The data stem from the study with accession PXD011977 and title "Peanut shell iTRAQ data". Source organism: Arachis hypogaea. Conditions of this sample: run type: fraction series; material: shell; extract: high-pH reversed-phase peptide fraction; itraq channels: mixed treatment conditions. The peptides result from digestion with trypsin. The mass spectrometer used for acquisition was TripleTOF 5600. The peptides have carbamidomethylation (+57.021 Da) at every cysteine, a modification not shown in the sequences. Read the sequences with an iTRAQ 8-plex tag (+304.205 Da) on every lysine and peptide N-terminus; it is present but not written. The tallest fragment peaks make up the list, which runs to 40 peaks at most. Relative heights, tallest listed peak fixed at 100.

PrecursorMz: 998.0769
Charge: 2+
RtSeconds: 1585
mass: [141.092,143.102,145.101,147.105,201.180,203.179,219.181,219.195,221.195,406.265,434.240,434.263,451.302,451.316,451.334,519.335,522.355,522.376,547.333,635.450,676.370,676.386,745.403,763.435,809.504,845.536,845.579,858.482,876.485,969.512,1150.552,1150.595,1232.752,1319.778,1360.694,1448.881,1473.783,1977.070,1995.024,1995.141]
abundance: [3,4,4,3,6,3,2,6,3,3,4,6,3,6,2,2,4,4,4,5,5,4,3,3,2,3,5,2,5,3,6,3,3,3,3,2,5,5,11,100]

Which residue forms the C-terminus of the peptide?
That is lysine (K).

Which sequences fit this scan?
1. ELESICNPIIAK (0.99)

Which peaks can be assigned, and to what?
406.265 = a_1+ | 434.263 = b_1+ | 451.316 = y_1+ | 519.335 = a_2+ | 522.355 = y_2+ | 547.333 = b_2+ | 635.450 = y_3+ | 676.386 = b_3+ | 745.403 = b_4-H2O+ | 845.579 = y_5+ | 858.482 = b_5-H2O+ | 876.485 = b_5+ | 1150.552 = b_7+ | 1232.752 = y_8+ | 1319.778 = y_9+ | 1360.694 = b_9+ | 1473.783 = b_10+ | 1995.141 = precursor+

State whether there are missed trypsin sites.
None.